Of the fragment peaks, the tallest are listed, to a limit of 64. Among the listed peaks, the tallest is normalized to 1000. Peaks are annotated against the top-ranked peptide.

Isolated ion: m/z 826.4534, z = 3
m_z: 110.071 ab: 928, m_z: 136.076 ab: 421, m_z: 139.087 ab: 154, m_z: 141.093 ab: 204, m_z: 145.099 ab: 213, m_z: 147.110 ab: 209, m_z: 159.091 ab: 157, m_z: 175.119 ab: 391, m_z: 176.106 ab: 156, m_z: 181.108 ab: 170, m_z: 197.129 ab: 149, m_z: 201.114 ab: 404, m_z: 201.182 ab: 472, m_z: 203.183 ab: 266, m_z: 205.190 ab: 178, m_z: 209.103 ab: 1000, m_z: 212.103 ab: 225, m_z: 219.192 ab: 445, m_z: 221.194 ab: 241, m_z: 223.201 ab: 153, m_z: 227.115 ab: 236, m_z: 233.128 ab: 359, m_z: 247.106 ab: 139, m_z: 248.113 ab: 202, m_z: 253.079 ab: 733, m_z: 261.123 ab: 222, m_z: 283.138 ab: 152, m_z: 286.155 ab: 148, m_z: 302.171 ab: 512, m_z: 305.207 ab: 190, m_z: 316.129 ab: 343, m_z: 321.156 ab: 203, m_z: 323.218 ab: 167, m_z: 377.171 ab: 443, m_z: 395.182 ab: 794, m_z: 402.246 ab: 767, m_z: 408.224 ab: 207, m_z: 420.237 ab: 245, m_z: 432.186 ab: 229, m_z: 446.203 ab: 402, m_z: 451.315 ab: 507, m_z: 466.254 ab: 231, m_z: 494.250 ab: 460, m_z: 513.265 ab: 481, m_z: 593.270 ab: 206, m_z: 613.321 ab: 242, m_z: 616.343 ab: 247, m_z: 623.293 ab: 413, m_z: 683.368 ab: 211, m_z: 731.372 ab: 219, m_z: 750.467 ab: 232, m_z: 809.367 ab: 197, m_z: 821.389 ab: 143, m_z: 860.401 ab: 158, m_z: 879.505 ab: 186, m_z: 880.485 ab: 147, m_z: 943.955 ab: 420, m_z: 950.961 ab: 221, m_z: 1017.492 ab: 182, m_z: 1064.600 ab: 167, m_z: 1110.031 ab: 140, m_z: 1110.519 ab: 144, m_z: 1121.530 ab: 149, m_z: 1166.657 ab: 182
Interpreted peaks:
451.315 → y1
880.485 → y4
420.237 → b1
1064.600 → b7
110.071 → immonium H
136.076 → immonium Y
Ranking:
- (itraq8)-DFVAIVDLPEGHHEYK(itraq8) (55%)
- (itraq8)-PFFPLPSPLC(cam)HAHPRRSR with an M+1 precursor (15%)
- other (30%)
The evidence is split between these peptides.
Precursor neutral mass: 2476.338 Da

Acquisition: Sample origin: Penaeus vannamei. Sample details: material: hepatopancreas; treatment: white spot syndrome virus infection; time: 12 h post infection. Digestion: trypsin. Instrument for these spectra: Q Exactive HF.